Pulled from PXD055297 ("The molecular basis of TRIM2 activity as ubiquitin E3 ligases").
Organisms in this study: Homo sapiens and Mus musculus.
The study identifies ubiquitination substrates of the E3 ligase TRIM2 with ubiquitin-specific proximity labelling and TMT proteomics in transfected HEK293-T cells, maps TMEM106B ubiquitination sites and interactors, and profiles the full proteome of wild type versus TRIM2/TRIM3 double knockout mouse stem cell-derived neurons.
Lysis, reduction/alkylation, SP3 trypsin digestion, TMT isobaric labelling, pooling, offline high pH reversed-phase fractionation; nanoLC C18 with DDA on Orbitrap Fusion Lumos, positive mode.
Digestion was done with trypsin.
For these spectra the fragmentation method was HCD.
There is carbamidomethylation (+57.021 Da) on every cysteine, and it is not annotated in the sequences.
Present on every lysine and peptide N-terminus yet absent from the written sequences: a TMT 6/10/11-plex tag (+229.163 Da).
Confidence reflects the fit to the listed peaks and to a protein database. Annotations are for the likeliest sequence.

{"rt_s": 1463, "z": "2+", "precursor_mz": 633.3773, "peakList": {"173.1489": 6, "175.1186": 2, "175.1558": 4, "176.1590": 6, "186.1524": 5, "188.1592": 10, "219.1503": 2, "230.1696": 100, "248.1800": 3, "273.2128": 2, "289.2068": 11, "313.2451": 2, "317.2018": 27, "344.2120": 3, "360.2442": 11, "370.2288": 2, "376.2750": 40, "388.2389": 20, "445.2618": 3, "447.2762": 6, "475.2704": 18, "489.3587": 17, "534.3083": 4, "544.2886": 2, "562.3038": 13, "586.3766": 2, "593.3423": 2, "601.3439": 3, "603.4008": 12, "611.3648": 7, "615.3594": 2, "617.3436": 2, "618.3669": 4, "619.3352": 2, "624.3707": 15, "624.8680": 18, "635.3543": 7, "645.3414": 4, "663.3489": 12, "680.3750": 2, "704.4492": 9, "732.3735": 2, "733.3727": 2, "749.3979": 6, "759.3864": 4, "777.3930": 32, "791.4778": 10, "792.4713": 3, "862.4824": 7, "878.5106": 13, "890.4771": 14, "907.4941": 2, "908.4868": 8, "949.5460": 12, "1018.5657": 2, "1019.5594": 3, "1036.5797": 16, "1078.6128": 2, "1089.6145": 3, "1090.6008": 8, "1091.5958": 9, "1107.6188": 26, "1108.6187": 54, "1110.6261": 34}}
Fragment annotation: {"y1 +K": 376.2750, "y2 +L": 489.3587, "y3 +N": 603.4008, "y4 +T": 704.4492, "y5 +S": 791.4778, "y6 +S": 878.5106, "y7 +A": 949.5460, "b1 +S": 317.2018, "b2 +A": 388.2389, "b3 +S": 475.2704, "b4 +S": 562.3038, "b5 +T": 663.3489, "b6 +N": 777.3930, "b7 +L": 890.4771, "y3-NH3": 586.3766, "y4-NH3++": 344.2120, "b2-H2O": 370.2288, "b4-H2O": 544.2886, "b5-H2O": 645.3414, "b6-H2O": 759.3864, "a1": 289.2068, "a2": 360.2442, "a3": 447.2762, "a4": 534.3083, "a5": 635.3543, "a6": 749.3979, "a7": 862.4824, "precursor-H2O++": 624.3707, "precursor-NH3++": 624.8680, "intact tag": 230.1696}
Rank 1: SASSTNLK - confident, 99%
Theoretical neutral mass: 1264.7393 Da
Error: +0.6 ppm
Share of listed intensity explained: 65%
Termini: one end was not made by the enzyme
Order not fixed by the main ion series: none